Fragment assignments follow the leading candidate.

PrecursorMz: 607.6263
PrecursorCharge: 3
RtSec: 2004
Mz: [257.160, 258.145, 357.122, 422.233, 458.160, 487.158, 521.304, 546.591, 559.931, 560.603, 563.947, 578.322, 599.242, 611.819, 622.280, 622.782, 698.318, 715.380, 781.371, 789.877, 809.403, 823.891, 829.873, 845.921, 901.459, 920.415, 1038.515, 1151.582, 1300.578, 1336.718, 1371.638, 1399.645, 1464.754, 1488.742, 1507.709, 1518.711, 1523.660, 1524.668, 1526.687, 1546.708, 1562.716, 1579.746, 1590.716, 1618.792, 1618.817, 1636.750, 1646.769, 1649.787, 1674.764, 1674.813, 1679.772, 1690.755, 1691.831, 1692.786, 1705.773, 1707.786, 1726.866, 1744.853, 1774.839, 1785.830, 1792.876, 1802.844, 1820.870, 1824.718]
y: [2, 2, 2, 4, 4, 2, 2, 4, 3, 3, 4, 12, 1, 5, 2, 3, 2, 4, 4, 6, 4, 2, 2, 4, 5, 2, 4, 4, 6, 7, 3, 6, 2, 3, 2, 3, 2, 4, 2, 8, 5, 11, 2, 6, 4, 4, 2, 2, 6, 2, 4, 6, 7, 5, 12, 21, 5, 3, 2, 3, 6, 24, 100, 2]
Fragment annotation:
422.23,y3
521.30,y4
578.32,y5
715.38,y6
901.46,y7
1038.52,y8
1151.58,y9
611.82,y10^2
1464.75,y12
1618.82,y14
563.95,y15^3
357.12,b4
599.24,b6
920.42,b9
622.28,b11^2
1300.58,b12
1399.65,b13
1546.71,b14
1674.76,b15
257.16,y2-H2O
258.15,y2-NH3
1371.64,a13
1518.71,a14
1646.77,a15
1820.87,precursor
Peptide: MAGN[Ammonia-loss]ELAIHWHGVFQK (0.70)
Precursor neutral mass: 1819.857 Da

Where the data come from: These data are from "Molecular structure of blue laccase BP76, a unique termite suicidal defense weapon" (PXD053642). The analysed material came from Neocapritermes taracua. The sample: material: purified blue laccase BP76 protein; extract: LysC and trypsin digest. The sample was digested using trypsin. The mass spectrometer was timsTOF SCP.